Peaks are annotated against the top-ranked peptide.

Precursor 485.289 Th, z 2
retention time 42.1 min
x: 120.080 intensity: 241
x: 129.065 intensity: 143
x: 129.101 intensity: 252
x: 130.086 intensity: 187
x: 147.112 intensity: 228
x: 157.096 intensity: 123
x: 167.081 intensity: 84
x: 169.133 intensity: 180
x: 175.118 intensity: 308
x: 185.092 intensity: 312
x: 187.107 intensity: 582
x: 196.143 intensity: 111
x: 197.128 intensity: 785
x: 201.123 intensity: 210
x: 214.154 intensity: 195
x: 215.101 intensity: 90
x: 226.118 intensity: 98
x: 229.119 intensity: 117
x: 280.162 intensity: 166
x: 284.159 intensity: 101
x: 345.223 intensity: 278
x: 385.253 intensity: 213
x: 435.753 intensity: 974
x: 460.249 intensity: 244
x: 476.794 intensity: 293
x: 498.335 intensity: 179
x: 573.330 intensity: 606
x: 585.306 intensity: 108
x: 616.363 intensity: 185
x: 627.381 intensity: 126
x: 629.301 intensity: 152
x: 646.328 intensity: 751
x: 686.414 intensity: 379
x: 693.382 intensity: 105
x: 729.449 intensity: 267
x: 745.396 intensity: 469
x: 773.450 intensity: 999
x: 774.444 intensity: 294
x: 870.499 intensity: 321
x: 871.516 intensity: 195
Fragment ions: 175.118 -> y1 +R, 345.223 -> y3 +VA, 460.249 -> y4 +D, 573.330 -> y5 +L, 686.414 -> y6 +I, 773.450 -> y7 +S, 870.499 -> y8 +P, 435.753 -> y8++, 197.128 -> b2 +VP, 284.159 -> b3 +S, 169.133 -> a2, 157.096 -> int. PS-CO, 167.081 -> int. PS-H2O, 185.092 -> int. PS, 187.107 -> int. DV-CO, 201.123 -> int. SI, 215.101 -> int. DV, 229.119 -> int. LD
Possible peptides:
  VPSILDVAR 99%
PTMs: none
Calculated mass: 968.5655 Da
Cleavages seen: 7 of 8
Source protein: HORMA domain-containing protein (htp-3, O01820)
Stretches of unproven order: V7-A8

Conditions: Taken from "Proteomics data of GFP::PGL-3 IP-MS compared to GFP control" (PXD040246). Sample origin: Caenorhabditis elegans. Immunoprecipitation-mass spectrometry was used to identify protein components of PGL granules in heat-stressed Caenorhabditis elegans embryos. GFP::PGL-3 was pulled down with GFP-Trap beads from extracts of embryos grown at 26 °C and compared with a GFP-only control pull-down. The digesting enzyme was trypsin. MS2 spectra: HCD, acquired on Orbitrap Exploris 480.